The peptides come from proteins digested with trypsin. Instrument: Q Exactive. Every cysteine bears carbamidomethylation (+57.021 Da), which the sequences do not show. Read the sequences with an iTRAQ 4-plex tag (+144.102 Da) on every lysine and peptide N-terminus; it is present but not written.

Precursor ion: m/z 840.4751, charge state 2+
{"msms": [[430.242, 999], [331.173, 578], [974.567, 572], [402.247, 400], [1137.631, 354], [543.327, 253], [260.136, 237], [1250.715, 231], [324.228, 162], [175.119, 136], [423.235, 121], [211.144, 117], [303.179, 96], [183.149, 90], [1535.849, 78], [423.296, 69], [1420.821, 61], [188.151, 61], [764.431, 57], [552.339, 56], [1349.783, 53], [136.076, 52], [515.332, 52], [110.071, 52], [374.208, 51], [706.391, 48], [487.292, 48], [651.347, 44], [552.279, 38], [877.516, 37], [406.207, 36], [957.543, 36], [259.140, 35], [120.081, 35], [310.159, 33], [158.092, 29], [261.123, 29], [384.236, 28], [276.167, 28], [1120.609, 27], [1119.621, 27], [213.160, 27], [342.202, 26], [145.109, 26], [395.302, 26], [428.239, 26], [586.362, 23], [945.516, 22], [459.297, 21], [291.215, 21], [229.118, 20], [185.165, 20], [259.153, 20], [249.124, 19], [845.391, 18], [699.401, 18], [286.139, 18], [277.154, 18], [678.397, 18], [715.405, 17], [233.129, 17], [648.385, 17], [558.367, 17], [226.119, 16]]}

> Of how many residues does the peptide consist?
The peptide has 13 residues.

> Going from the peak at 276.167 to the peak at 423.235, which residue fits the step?
The two peaks differ by 147.068; this matches phenylalanine (F), residue mass 147.068.

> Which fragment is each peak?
{"y1": 175.12, "y2": 276.17, "y3": 423.24, "y4": 552.28, "y5": 651.35, "y6": 764.43, "y7": 877.52, "y8": 974.57, "y9": 1137.63, "y10": 1250.72, "y11": 1349.78, "y12": 1420.82, "b1": 260.14, "b2": 331.17, "b3": 430.24, "b4": 543.33, "b5": 706.39, "y1-NH3": 158.09, "y2-NH3": 259.14, "y3-NH3": 406.21, "y6-NH3^2": 374.21, "y8-NH3": 957.54, "y9-H2O": 1119.62, "y9-NH3": 1120.61, "a2": 303.18, "a3": 402.25, "a4": 515.33, "a5": 678.40, "internal PI-CO": 183.15, "internal VI-CO": 185.17, "internal PI": 211.14, "internal VI": 213.16, "internal VE": 229.12, "internal YP-CO": 233.13, "internal FT": 249.12, "internal YP": 261.12, "internal IY": 277.15, "internal PIL": 324.23, "internal LVE": 342.20, "internal PILV": 423.30, "internal IYPI": 487.29, "internal PILVE": 552.34, "imm. F": 120.08, "imm. Y": 136.08, "whole tag": 145.11}

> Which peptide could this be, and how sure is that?
#1 DAVIYPILVEFTR - high

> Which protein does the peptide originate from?
Hypoxia up-regulated protein 1 (Hyou1, Q9JKR6), residues 439 to 451.